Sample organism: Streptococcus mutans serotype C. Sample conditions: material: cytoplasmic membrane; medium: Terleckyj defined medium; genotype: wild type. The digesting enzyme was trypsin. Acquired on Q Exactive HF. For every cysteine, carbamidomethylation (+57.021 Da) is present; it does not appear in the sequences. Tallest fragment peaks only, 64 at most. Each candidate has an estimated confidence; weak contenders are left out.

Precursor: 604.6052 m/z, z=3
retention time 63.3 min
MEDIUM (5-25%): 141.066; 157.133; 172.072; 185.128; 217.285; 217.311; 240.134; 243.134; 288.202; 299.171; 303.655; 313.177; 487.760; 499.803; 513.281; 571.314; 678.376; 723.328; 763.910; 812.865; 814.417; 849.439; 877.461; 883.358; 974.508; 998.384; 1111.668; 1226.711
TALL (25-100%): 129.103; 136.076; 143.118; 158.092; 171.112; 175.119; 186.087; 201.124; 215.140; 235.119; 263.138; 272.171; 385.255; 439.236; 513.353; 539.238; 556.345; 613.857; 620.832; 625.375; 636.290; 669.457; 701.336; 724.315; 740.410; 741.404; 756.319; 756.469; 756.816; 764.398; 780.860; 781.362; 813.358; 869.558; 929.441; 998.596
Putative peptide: QRIDGMIDCSPFGCR, probability 0.99
Formula: C73H118N24O24S3
Matched intensity: 22%
Neutral mass: 1810.794 Da
Assignments: {"y1-17": 158.092, "y1": 175.119, "b4": 513.281, "y4": 539.238, "y5": 636.290, "b6": 701.336, "y6": 723.328, "b7": 814.417, "y7": 883.358, "b8": 929.441, "y8": 998.384}
Looks chimeric with: LGNGNEDIELSGVKIPR (3+), giving b2 171.112, y2 272.171, y3 385.255, y4 513.353, y7 756.469, y8 869.558, y9 998.596, y11 1226.711